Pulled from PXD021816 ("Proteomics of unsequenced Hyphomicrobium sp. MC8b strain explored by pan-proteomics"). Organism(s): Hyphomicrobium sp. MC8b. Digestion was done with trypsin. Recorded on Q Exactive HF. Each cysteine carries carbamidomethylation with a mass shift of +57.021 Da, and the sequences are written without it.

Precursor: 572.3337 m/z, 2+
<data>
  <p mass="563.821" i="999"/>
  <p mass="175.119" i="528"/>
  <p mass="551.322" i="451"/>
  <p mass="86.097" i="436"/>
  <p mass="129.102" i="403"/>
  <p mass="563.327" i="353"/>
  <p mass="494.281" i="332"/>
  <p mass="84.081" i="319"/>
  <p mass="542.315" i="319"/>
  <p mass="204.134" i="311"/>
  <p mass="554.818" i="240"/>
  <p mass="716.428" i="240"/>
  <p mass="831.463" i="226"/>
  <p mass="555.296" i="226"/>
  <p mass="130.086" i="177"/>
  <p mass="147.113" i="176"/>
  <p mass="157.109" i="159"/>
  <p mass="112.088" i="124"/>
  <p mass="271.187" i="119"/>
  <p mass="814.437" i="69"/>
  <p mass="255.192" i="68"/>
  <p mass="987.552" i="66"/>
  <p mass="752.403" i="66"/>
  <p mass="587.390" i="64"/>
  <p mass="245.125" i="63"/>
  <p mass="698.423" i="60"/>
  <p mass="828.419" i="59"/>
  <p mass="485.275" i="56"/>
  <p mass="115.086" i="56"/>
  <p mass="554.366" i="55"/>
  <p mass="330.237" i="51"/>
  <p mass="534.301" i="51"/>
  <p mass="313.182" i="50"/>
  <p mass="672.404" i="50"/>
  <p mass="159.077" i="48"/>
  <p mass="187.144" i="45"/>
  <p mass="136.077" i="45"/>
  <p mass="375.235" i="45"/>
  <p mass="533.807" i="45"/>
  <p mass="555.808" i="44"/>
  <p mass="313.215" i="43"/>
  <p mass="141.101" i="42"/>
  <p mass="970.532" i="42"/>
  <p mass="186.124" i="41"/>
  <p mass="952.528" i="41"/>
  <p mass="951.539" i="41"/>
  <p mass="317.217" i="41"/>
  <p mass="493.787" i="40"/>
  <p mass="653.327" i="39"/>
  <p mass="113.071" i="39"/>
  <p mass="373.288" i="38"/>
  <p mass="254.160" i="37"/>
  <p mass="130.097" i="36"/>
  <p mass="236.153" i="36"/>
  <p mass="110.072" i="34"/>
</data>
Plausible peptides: {"RRDELVISR": "99%"}
Chemical formula: C47H86N18O15; Theoretical neutral mass: 1142.6520 Da; Precursor error: +0.7 ppm; Intensity explained: 52%; Bond coverage: 6 of 8; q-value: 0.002; Observed mass: 1142.653 Da; Residues whose order the peaks leave open: L5-V6, I7-S8
Peak identities:
86.097,imm L/I
112.088,imm R-NH3
157.109,y(1)-H2O
175.119,y(1)
245.125,y(2)-NH3
313.215,b(2)
375.235,y(3)
485.275,b(8)^2
494.281,y(8)^2
563.327,p-H2O^2
563.821,p-NH3^2
587.390,y(5)
653.327,b(5)-NH3
698.423,y(6)-H2O
716.428,y(6)
752.403,b(6)-NH3
814.437,y(7)-NH3
831.463,y(7)
951.539,b(8)-H2O
952.528,b(8)-NH3
970.532,y(8)-NH3
987.552,y(8)